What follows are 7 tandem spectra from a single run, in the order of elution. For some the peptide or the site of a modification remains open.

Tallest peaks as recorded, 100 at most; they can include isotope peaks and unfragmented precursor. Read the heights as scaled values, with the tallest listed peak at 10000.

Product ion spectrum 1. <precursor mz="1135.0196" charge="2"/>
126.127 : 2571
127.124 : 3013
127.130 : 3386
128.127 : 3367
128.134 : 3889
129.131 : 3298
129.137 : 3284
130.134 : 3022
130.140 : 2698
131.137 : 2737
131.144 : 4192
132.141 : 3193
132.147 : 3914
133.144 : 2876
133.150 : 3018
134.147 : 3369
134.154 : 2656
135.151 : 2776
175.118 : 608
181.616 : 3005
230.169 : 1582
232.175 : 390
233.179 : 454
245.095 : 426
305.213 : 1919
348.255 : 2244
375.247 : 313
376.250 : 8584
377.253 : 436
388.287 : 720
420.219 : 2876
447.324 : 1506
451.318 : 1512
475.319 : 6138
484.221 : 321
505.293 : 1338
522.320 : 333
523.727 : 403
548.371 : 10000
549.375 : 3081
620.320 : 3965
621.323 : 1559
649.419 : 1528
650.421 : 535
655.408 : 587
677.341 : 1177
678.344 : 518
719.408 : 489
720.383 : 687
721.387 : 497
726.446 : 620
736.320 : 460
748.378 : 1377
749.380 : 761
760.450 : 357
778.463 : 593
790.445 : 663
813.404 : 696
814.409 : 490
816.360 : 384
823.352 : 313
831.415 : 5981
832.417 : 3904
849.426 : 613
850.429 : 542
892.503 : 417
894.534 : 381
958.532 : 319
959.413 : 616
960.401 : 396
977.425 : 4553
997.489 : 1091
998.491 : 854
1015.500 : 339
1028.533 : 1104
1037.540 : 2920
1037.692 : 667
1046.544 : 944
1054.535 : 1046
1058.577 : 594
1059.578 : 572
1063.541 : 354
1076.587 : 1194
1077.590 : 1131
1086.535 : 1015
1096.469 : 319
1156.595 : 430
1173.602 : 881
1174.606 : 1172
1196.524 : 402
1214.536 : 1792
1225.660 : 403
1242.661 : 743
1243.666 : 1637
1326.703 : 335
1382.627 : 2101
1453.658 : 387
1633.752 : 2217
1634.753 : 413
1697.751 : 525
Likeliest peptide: [+304.2071]-AEDGAT[+79.9663]PS[+79.9663]PSNETPK[+304.2071]
Confidence: 0.75
Alternative assignments: [+304.2071]-AEDGAT[+79.9663]PSPS[+79.9663]NETPK[+304.2071] (confidence 0.25)
Protein match: Myristoylated alanine-rich C-kinase substrate (MARCKS, P29966)
Ion assignments (top candidate):
451.318  y1
548.371  y2
649.419  y3
778.463  y4
892.503  y5
1076.587  y7
376.250  b1
505.293  b2
620.320  b3
677.341  b4
748.378  b5
760.450  y4-18
1058.577  y7-18
1242.661  y9-98
816.360  y12-18^2
831.415  b6-98
348.255  a1
720.383  a5
305.213  tag ion
126.127  reporter ion
127.124  reporter ion
127.130  reporter ion
128.127  reporter ion
128.134  reporter ion
129.131  reporter ion
129.137  reporter ion
130.134  reporter ion
130.140  reporter ion
131.137  reporter ion
131.144  reporter ion
132.141  reporter ion
132.147  reporter ion
133.144  reporter ion
133.150  reporter ion
134.147  reporter ion
134.154  reporter ion
135.151  reporter ion
377.253  b1 iso1
549.375  y2 iso1
621.323  b3 iso1
650.421  y3 iso1
678.344  b4 iso1
721.387  a5 iso1
749.380  b5 iso1
832.417  b6-98 iso1
1059.578  y7-18 iso1
1077.590  y7 iso1

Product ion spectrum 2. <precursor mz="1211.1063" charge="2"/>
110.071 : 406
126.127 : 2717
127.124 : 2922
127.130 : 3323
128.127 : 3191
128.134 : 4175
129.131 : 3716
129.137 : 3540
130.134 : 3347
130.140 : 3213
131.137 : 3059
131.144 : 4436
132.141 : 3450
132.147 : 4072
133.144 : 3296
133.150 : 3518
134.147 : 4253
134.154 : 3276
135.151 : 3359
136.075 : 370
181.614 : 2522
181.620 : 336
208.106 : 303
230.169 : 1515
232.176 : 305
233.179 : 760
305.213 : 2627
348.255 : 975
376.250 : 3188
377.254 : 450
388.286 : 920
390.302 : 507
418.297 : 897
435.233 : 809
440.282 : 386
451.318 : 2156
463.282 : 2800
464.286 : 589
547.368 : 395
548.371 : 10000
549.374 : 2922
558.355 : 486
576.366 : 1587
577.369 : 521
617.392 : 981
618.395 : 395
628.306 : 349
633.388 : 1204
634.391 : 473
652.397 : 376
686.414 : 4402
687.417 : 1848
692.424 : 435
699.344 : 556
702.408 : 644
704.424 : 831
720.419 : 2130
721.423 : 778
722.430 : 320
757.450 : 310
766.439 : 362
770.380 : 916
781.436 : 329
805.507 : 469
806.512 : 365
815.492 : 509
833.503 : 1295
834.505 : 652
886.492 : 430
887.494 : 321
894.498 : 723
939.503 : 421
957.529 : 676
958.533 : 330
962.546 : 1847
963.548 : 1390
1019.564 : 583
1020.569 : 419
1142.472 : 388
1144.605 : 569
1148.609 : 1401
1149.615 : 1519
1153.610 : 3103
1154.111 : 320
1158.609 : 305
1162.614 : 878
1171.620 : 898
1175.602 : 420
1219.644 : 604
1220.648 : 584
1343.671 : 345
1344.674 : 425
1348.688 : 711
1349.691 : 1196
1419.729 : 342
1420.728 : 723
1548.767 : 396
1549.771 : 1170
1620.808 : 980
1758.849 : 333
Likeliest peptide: [+304.2071]-ASLGSLEGEAEAEASS[+79.9663]PK[+304.2071]
Confidence: 0.65
Alternative assignments: [+304.2071]-ASLGSLEGEAEAEAS[+79.9663]SPK[+304.2071] (confidence 0.30)
Protein match: Neuroblast differentiation-associated protein AHNAK (AHNAK, Q09666)
Ion assignments (top candidate):
451.318  y1
548.371  y2
376.250  b1
463.282  b2
576.366  b3
633.388  b4
720.419  b5
833.503  b6
962.546  b7
1019.564  b8
1148.609  b9
1219.644  b10
1348.688  b11
1419.729  b12
1548.767  b13
617.392  y3-98
704.424  y4-98
558.355  b3-18
702.408  b5-18
815.492  b6-18
348.255  a1
692.424  a5
805.507  a6
305.213  tag ion
126.127  reporter ion
127.124  reporter ion
127.130  reporter ion
128.127  reporter ion
128.134  reporter ion
129.131  reporter ion
129.137  reporter ion
130.134  reporter ion
130.140  reporter ion
131.137  reporter ion
131.144  reporter ion
132.141  reporter ion
132.147  reporter ion
133.144  reporter ion
133.150  reporter ion
134.147  reporter ion
134.154  reporter ion
135.151  reporter ion
377.254  b1 iso1
464.286  b2 iso1
549.374  y2 iso1
577.369  b3 iso1
618.395  y3-98 iso1
634.391  b4 iso1
721.423  b5 iso1
722.430  b5 iso2
806.512  a6 iso1
834.505  b6 iso1
963.548  b7 iso1
1020.569  b8 iso1
1149.615  b9 iso1
1220.648  b10 iso1

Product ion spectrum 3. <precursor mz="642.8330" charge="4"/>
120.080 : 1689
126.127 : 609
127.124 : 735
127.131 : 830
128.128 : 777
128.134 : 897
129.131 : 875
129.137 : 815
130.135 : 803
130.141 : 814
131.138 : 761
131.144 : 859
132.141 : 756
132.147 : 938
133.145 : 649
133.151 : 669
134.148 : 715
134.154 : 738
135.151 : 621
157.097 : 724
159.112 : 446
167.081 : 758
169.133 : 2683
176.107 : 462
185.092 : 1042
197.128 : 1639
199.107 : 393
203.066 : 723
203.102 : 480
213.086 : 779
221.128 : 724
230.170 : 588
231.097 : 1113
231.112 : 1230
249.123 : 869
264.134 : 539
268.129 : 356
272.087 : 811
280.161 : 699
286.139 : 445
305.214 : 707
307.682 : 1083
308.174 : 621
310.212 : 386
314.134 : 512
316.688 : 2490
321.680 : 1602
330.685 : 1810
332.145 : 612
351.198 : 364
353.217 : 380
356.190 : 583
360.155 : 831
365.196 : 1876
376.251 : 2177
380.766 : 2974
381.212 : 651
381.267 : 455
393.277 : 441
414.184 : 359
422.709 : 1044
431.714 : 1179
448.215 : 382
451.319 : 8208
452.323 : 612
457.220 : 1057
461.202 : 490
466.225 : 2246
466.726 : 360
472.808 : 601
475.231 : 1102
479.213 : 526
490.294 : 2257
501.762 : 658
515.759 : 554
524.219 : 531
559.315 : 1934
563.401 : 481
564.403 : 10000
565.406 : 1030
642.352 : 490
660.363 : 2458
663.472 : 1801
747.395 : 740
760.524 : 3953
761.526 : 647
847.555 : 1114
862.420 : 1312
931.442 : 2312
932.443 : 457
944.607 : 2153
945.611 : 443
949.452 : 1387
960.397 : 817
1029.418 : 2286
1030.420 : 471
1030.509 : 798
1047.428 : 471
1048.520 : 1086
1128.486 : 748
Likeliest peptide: [+304.2071]-ANS[+79.9663]TSDSVFTETPSPVLK[+304.2071]
Confidence: 0.98
Modified residues: a TMTpro tag on the N-terminus, phosphorylation on S3 and a TMTpro tag on K18; Explained intensity: 74%; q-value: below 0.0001; Protein match: Cdc42 effector protein 3 (CDC42EP3, Q9UKI2)
Ion assignments:
451.319  y1
564.403  y2
663.472  y3
760.524  y4
380.766  y4^2
847.555  y5
944.607  y6
472.808  y6^2
376.251  b1
490.294  b2
960.397  b6
1047.428  b7
559.315  b3-98
660.363  b4-98
747.395  b5-98
862.420  b6-98
949.452  b7-98
1029.418  b7-18
1048.520  b8-98
1128.486  b8-18
157.097  internal-PS-28
167.081  internal-PS-18
169.133  internal-PV-28
185.092  internal-PS
197.128  internal-PV
199.107  internal-TP
203.066  internal-SD
203.102  internal-TE-28
213.086  internal-TE-18
221.128  internal-FT-28
231.097  internal-TE
231.112  internal-FT-18
249.123  internal-FT
268.129  internal-TPS-18
286.139  internal-TPS
310.212  internal-PVL
314.134  internal-TET-18
332.145  internal-TET
381.212  internal-PSPV
479.213  internal-FTET
120.080  Imm-F
305.214  tag ion
126.127  reporter ion
127.124  reporter ion
127.131  reporter ion
128.128  reporter ion
128.134  reporter ion
129.131  reporter ion
129.137  reporter ion
130.135  reporter ion
130.141  reporter ion
131.138  reporter ion
131.144  reporter ion
132.141  reporter ion
132.147  reporter ion
133.145  reporter ion
133.151  reporter ion
134.148  reporter ion
134.154  reporter ion
135.151  reporter ion
381.267  y4^2 iso1
452.323  y1 iso1
565.406  y2 iso1
761.526  y4 iso1
945.611  y6 iso1
1030.420  b7-18 iso1

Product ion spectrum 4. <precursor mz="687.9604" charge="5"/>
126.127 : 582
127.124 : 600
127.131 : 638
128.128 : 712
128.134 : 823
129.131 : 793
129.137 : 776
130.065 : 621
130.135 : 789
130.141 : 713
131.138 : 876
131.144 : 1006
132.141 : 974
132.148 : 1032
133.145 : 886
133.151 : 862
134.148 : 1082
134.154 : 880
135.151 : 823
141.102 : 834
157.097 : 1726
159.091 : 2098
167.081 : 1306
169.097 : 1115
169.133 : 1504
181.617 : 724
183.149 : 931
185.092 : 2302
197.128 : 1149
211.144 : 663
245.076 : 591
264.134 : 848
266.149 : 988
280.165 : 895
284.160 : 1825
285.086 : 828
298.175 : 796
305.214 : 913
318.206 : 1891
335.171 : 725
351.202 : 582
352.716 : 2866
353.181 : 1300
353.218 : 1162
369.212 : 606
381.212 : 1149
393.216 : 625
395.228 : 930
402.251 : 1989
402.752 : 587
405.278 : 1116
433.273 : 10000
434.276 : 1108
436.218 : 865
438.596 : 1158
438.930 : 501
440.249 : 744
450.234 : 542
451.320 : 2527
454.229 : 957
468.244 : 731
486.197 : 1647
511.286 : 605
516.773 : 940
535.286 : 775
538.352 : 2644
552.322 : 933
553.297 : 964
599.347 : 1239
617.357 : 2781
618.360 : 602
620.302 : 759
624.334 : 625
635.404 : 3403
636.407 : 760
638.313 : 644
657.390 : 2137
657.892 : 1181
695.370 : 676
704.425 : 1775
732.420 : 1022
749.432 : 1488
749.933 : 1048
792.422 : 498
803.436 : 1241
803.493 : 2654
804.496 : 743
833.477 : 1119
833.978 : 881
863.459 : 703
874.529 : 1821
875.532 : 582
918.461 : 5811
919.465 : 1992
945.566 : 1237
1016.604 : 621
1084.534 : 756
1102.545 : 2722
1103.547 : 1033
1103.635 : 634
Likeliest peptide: [+304.2071]-QPSWDPSPVSSTVPAPSPLSAAAVS[+79.9663]PSK[+304.2071]
Confidence: 0.99
Modified residues: a TMTpro tag on the N-terminus, phosphorylation on S25 and a TMTpro tag on K28; Explained intensity: 88%; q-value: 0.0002; Protein match: Reticulon-4 (RTN4, Q9NQC3)
Ion assignments:
451.320  y1
538.352  y2
635.404  y3
318.206  y3^2
433.273  b1
617.357  b3
803.436  b4
918.461  b5
1102.545  b7
704.425  y4-98
352.716  y4-98^2
803.493  y5-98
402.251  y5-98^2
874.529  y6-98
945.566  y7-98
1016.604  y8-98
1103.635  y9-98
552.322  y9-98^2
657.390  y11-98^2
749.432  y13-98^2
833.477  y15-98^2
599.347  b3-18
1084.534  b7-18
405.278  a1
141.102  internal-PA-28
157.097  internal-PS-28
167.081  internal-PS-18
169.097  internal-PA
169.133  internal-PV-28
183.149  internal-PL-28
185.092  internal-PS
197.128  internal-PV
211.144  internal-PL
266.149  internal-PAP
280.165  internal-TVP-18
284.160  internal-SPV
298.175  internal-TVP
353.181  internal-PAPS
369.212  internal-TVPA
381.212  internal-PSPV
395.228  internal-PSPL
440.249  internal-PLSAA
450.234  internal-PAPSP
468.244  internal-PSPVS
486.197  internal-PSWD
511.286  internal-PLSAAA
553.297  internal-PSPLSA
159.091  Imm-W
305.214  tag ion
126.127  reporter ion
127.124  reporter ion
127.131  reporter ion
128.128  reporter ion
128.134  reporter ion
129.131  reporter ion
129.137  reporter ion
130.135  reporter ion
130.141  reporter ion
131.138  reporter ion
131.144  reporter ion
132.141  reporter ion
132.148  reporter ion
133.145  reporter ion
133.151  reporter ion
134.148  reporter ion
134.154  reporter ion
135.151  reporter ion
353.218  y4-98^2 iso1
402.752  y5-98^2 iso1
434.276  b1 iso1
618.360  b3 iso1
636.407  y3 iso1
657.892  y11-98^2 iso1
749.933  y13-98^2 iso1
804.496  y5-98 iso1
833.978  y15-98^2 iso1
875.532  y6-98 iso1
919.465  b5 iso1
1103.547  b7 iso1

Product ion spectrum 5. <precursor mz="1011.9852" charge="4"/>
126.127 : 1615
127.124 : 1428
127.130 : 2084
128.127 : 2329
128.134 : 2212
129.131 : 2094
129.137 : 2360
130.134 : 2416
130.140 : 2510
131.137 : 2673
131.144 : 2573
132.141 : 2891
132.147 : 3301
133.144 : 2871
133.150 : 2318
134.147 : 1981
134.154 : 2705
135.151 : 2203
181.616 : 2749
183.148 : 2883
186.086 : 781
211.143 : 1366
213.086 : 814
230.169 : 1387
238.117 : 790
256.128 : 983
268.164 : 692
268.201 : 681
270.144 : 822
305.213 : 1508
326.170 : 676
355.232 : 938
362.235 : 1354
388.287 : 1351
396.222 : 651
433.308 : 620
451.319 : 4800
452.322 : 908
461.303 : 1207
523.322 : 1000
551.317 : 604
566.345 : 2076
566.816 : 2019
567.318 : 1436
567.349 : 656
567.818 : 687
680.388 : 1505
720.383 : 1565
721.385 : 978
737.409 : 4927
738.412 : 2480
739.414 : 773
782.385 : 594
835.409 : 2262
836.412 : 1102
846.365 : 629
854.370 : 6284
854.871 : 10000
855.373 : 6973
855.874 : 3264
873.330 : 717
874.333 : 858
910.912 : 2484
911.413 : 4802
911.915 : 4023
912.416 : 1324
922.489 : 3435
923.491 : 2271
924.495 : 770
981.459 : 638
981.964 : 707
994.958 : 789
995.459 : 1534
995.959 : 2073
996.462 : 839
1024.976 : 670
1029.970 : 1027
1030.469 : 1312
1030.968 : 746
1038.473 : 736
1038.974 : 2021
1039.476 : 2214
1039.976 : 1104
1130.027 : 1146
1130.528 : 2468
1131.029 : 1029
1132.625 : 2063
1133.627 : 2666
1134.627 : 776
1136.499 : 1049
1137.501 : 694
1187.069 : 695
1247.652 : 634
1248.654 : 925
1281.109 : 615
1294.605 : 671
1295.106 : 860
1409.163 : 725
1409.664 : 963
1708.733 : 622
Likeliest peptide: [+304.2071]-GVGSDDGEDENRGDIPASISLS[+79.9663]EIDPLGQGNDK[+304.2071]
Confidence: 0.40
Alternative assignments: [+304.2071]-GVGSDDGEDENRGDIPASIS[+79.9663]LSEIDPLGQGNDK[+304.2071] (confidence 0.35); [+304.2071]-GVGSDDGEDENRGDIPAS[+79.9663]ISLSEIDPLGQGNDK[+304.2071] (confidence 0.25)
Protein match: Ventricular zone-expressed PH domain-containing protein homolog 1 (VEPH1, Q14D04)
Ion assignments (top candidate):
451.319  y1
566.345  y2
680.388  y3
737.409  y4
922.489  y6
1132.625  y8
566.816  y8^2
1247.652  y9
362.235  b1
461.303  b2
720.383  b5
835.409  b6
1136.499  b9
854.370  b14^2
910.912  b15^2
994.958  b17^2
1038.473  b18^2
1130.027  b20-17^2
433.308  a2
183.148  internal-IP-28
186.086  internal-GQ
211.143  internal-IP
213.086  internal-DP
238.117  internal-PAS-18
256.128  internal-PAS
268.164  internal-PLG
326.170  internal-DIP
396.222  internal-PLGQ
305.213  tag ion
126.127  reporter ion
127.124  reporter ion
127.130  reporter ion
128.127  reporter ion
128.134  reporter ion
129.131  reporter ion
129.137  reporter ion
130.134  reporter ion
130.140  reporter ion
131.137  reporter ion
131.144  reporter ion
132.141  reporter ion
132.147  reporter ion
133.144  reporter ion
133.150  reporter ion
134.147  reporter ion
134.154  reporter ion
135.151  reporter ion
452.322  y1 iso1
567.318  y8^2 iso1
567.349  y2 iso1
567.818  y8^2 iso2
721.385  b5 iso1
738.412  y4 iso1
739.414  y4 iso2
836.412  b6 iso1
854.871  b14^2 iso1
855.373  b14^2 iso2
855.874  b14^2 iso3
911.413  b15^2 iso1
911.915  b15^2 iso2
912.416  b15^2 iso3
923.491  y6 iso1
924.495  y6 iso2
995.459  b17^2 iso1
995.959  b17^2 iso2
996.462  b17^2 iso3
1130.528  b20-17^2 iso1
1131.029  b20-17^2 iso2
1133.627  y8 iso1
1134.627  y8 iso2
1137.501  b9 iso1
1248.654  y9 iso1

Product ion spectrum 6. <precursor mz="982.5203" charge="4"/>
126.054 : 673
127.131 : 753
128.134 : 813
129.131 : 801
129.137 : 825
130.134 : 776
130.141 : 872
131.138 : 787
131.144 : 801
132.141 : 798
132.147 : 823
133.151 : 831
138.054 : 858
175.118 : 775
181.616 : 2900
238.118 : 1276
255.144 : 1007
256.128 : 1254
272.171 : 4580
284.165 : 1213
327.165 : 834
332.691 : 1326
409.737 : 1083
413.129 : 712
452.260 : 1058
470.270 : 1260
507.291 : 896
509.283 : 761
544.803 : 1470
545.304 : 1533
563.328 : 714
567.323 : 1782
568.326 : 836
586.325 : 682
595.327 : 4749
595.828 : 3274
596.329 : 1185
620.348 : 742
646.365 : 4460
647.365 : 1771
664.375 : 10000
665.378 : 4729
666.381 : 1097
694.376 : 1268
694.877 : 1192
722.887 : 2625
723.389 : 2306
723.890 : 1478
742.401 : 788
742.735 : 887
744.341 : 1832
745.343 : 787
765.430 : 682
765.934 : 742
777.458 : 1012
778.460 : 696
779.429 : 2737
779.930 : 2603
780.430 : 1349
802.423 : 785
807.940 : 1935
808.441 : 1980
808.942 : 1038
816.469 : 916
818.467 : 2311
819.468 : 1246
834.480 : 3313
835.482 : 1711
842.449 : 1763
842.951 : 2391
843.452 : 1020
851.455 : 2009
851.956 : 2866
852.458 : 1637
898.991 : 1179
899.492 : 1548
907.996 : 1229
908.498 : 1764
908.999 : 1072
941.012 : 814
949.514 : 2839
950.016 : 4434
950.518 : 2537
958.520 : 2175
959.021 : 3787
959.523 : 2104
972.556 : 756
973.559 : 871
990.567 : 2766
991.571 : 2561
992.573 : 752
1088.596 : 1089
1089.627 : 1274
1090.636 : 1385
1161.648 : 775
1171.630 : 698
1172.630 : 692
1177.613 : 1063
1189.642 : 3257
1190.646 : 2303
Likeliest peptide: [+304.2071]-RLEDQAATPTGLGSLTPSAAGS[+79.9663]TASLVGVGLPPPTPR
Confidence: 0.25
Alternative assignments: [+304.2071]-RLEDQAATPTGLGSLT[+79.9663]PSAAGSTASLVGVGLPPPTPR (confidence 0.20); [+304.2071]-RLEDQAATPTGLGSLTPSAAGST[+79.9663]ASLVGVGLPPPTPR (confidence 0.20); [+304.2071]-RLEDQAATPTGLGSLTPS[+79.9663]AAGSTASLVGVGLPPPTPR (confidence 0.15); none of these (confidence 0.20)
Protein match: KN motif and ankyrin repeat domain-containing protein 2 (KANK2, Q63ZY3)
Ion assignments (top candidate):
175.118  y1
272.171  y2
470.270  y4
567.323  y5
284.165  y5^2
664.375  y6
332.691  y6^2
777.458  y7
834.480  y8
990.567  y10
818.467  b4
409.737  b4^2
509.283  b6^2
1088.596  b7
544.803  b7^2
1189.642  b8
595.327  b8^2
694.376  b10^2
722.887  b11^2
779.429  b12^2
807.940  b13^2
851.455  b14^2
907.996  b15^2
958.520  b16^2
255.144  y2-17
452.260  y4-18
646.365  y6-18
816.469  y8-18
972.556  y10-18
765.934  y16-98^2
1171.630  b8-18
586.325  b8-18^2
842.449  b14-18^2
898.991  b15-18^2
949.514  b16-18^2
1161.648  a8
238.118  internal-PTG-18
256.128  internal-PTG
327.165  internal-PSAA
127.131  reporter ion
128.134  reporter ion
129.131  reporter ion
129.137  reporter ion
130.134  reporter ion
130.141  reporter ion
131.138  reporter ion
131.144  reporter ion
132.141  reporter ion
132.147  reporter ion
133.151  reporter ion
545.304  b7^2 iso1
568.326  y5 iso1
595.828  b8^2 iso1
596.329  b8^2 iso2
647.365  y6-18 iso1
665.378  y6 iso1
666.381  y6 iso2
694.877  b10^2 iso1
723.389  b11^2 iso1
723.890  b11^2 iso2
778.460  y7 iso1
779.930  b12^2 iso1
780.430  b12^2 iso2
808.441  b13^2 iso1
808.942  b13^2 iso2
819.468  b4 iso1
835.482  y8 iso1
842.951  b14-18^2 iso1
843.452  b14-18^2 iso2
851.956  b14^2 iso1
852.458  b14^2 iso2
899.492  b15-18^2 iso1
908.498  b15^2 iso1
908.999  b15^2 iso2
950.016  b16-18^2 iso1
950.518  b16-18^2 iso2
959.021  b16^2 iso1
959.523  b16^2 iso2
973.559  y10-18 iso1
991.571  y10 iso1
992.573  y10 iso2
1172.630  b8-18 iso1
1190.646  b8 iso1

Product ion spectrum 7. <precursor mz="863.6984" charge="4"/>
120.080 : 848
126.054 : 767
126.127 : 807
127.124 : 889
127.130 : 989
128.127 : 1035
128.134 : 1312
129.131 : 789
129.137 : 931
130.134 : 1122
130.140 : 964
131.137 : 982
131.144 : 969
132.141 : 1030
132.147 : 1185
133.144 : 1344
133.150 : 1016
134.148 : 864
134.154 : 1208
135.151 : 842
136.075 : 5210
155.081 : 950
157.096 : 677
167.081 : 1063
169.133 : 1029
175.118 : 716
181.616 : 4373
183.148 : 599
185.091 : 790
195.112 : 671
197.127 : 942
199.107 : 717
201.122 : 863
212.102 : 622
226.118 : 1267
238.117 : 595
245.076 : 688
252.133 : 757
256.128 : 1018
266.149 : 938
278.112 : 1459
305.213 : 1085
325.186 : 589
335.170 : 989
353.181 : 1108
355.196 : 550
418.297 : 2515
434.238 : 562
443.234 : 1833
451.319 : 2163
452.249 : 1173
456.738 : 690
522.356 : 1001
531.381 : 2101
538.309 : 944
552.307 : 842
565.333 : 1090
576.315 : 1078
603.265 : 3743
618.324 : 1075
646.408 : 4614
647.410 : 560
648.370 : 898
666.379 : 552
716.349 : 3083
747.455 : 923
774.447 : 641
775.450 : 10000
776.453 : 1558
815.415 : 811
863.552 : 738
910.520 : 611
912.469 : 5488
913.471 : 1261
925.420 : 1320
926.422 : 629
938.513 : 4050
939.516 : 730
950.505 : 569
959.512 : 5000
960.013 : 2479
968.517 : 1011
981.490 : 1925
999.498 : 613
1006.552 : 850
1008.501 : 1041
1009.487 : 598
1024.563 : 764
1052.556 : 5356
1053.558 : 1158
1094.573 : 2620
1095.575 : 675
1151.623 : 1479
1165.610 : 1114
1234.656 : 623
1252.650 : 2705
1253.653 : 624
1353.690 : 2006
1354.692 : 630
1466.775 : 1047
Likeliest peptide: [+304.2071]-LLDEYNVTPSPPGTVLTSALS[+79.9663]PVIC[+57.0215]GPNR
Confidence: 0.90
Modified residues: a TMTpro tag on the N-terminus, phosphorylation on S21 and carbamidomethylation on C25; Explained intensity: 80%; Protein match: Neurogenic locus notch homolog protein 2 (NOTCH2, Q04721)
Ion assignments:
175.118  y1
443.234  y4
603.265  y5
716.349  y6
815.415  y7
912.469  y8
456.738  y8^2
1008.501  y19^2
418.297  b1
531.381  b2
646.408  b3
775.450  b4
938.513  b5
1052.556  b6
1151.623  b7
981.490  y9-98
1094.573  y10-98
1165.610  y11-98
1353.690  y13-98
1466.775  y14-98
959.512  y19-98^2
999.498  y19-18^2
1234.656  b8-18
747.455  a4
910.520  a5
1024.563  a6
155.081  internal-PG
157.096  internal-PS-28
167.081  internal-PS-18
169.133  internal-PV-28
185.091  internal-PS
195.112  internal-PP
197.127  internal-PV
199.107  internal-TP
201.122  internal-VT
212.102  internal-PN
238.117  internal-PGT-18
245.076  internal-DE
252.133  internal-PPG
256.128  internal-PGT
278.112  internal-YN
353.181  internal-PPGT
355.196  internal-PGTV
452.249  internal-PPGTV
565.333  internal-PPGTVL
136.075  Imm-Y
305.213  tag ion
126.127  reporter ion
127.124  reporter ion
127.130  reporter ion
128.127  reporter ion
128.134  reporter ion
129.131  reporter ion
129.137  reporter ion
130.134  reporter ion
130.140  reporter ion
131.137  reporter ion
131.144  reporter ion
132.141  reporter ion
132.147  reporter ion
133.144  reporter ion
133.150  reporter ion
134.148  reporter ion
134.154  reporter ion
135.151  reporter ion
647.410  b3 iso1
776.453  b4 iso1
913.471  y8 iso1
939.516  b5 iso1
960.013  y19-98^2 iso1
1053.558  b6 iso1
1095.575  y10-98 iso1
1354.692  y13-98 iso1

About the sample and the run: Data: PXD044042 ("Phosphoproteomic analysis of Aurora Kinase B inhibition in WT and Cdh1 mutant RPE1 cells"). Organism of origin: Homo sapiens. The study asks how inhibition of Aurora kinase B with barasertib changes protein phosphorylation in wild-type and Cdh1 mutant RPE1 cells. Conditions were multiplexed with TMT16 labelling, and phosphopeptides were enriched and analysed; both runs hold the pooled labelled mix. Experimental condition: strain: RPE1; material: cells; tmt mix: wild type and Cdh1 mutant, barasertib and untreated. For digestion, trypsin was used. Measured on Orbitrap Eclipse (HCD).